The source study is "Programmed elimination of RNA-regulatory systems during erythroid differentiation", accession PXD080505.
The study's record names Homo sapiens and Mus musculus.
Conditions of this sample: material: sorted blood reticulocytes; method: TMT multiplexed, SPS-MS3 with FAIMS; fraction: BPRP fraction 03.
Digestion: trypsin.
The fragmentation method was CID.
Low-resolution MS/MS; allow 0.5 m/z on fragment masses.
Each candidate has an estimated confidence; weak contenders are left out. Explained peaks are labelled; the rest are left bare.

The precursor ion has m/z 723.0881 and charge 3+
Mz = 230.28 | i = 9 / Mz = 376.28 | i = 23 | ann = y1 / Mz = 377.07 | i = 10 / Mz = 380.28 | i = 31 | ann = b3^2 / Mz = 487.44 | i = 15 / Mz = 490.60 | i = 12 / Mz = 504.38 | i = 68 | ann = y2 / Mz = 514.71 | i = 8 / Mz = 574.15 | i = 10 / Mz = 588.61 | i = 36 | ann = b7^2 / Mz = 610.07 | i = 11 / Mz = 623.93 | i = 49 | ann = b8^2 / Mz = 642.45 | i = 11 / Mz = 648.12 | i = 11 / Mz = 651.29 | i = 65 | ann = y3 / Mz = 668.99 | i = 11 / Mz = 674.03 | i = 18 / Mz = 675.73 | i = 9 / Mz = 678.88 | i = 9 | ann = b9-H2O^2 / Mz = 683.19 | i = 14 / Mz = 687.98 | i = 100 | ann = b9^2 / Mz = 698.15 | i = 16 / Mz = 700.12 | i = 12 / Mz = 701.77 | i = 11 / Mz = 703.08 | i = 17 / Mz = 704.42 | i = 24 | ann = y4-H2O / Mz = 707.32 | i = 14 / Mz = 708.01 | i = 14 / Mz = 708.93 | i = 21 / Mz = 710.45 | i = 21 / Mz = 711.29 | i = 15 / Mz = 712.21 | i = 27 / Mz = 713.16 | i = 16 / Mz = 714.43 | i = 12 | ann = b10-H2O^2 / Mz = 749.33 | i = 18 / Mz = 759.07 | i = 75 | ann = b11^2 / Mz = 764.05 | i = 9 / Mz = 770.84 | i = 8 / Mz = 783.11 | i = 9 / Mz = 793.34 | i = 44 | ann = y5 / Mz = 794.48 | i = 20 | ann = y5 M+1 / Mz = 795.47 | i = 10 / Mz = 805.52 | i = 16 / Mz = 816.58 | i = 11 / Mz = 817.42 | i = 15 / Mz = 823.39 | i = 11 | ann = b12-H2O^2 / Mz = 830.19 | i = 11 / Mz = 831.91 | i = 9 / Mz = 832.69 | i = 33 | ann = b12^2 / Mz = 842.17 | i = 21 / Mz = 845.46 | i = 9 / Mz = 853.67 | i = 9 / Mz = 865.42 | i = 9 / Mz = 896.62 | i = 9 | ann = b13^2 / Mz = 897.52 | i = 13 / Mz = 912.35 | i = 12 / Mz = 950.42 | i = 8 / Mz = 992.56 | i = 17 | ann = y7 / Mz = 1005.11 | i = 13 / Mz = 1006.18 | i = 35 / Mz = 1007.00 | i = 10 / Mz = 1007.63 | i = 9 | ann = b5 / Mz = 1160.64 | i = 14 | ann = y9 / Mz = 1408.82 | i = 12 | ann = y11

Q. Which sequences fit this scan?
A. [TMT6plex]-GK[TMT6plex]DFTPAAQAAFQK[TMT6plex]
P(correct): 99%

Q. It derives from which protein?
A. Hemoglobin subunit beta-2 (Hbb-b2, P02089, Mus musculus), residues 120 to 133; the same sequence is also encoded elsewhere (other genes: 5).